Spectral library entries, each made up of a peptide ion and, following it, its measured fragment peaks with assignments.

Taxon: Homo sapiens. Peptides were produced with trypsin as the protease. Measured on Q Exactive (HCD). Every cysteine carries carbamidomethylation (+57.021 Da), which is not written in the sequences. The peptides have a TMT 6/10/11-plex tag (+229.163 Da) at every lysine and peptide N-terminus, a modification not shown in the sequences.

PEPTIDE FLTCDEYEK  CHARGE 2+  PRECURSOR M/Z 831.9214
> 188.160/63
> 229.167/64
> 230.170/999 intact tag
> 248.181/364
> 343.254/54
> 349.243/172 a1+
> 376.276/361 y1+
> 377.239/289 b1+
> 475.344/67
> 490.322/148 b2+
> 505.318/111 y2+
> 591.369/93 b3+
> 639.897/64
> 668.382/126 y3+
> 701.380/53
> 748.459/61
> 769.901/51
> 797.423/131 y4+
> 810.480/57
> 834.426/70
> 849.503/54
> 866.430/212 b5+
> 891.445/87
> 919.790/61
> 920.130/53
> 927.978/53
> 991.156/57
> 991.488/83
> 991.825/84
> 995.468/94 b6+
> 1072.486/84 y6+
> 1158.537/53 b7+
> 1173.530/108 y7+
> 1278.780/57
> 1286.611/74 y8+
> 1287.586/63 b8+
> 1433.675/63
> 1504.701/88
> 1505.708/118
> 1508.718/86
Confidence: fairly high, 90%

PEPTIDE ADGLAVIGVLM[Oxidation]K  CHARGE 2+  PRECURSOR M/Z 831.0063
> 120.081/68
> 136.076/226
> 183.149/78
> 227.103/122
> 230.170/665 intact tag
> 273.212/148 a1+
> 301.207/142 b1+
> 376.276/245 y1+
> 416.234/408 b2+
> 448.275/77
> 459.313/228 y2-CH4SO+
> 473.256/193 b3+
> 558.345/222 a4+
> 561.359/191
> 572.398/172 y3-CH4SO+
> 586.341/315 b4+
> 629.382/74 a5+
> 632.397/169
> 657.377/525 b5+
> 701.419/93
> 719.430/260
> 728.494/261
> 732.420/79
> 756.446/491 b6+
> 799.008/999 parent-CH4SO++
> 841.574/201 y6-CH4SO+
> 846.461/78
> 869.530/269 b7+
> 926.552/220 b8+
> 940.641/100 y7-CH4SO+
> 945.525/235
> 997.623/79 a9+
> 1011.682/90 y8-CH4SO+
> 1025.619/196 b9+
> 1056.600/157
> 1138.705/105 b10+
> 1181.783/96 y10-CH4SO+
> 1438.893/79
> 1439.883/146
> 1441.894/98
Confidence: high, 99%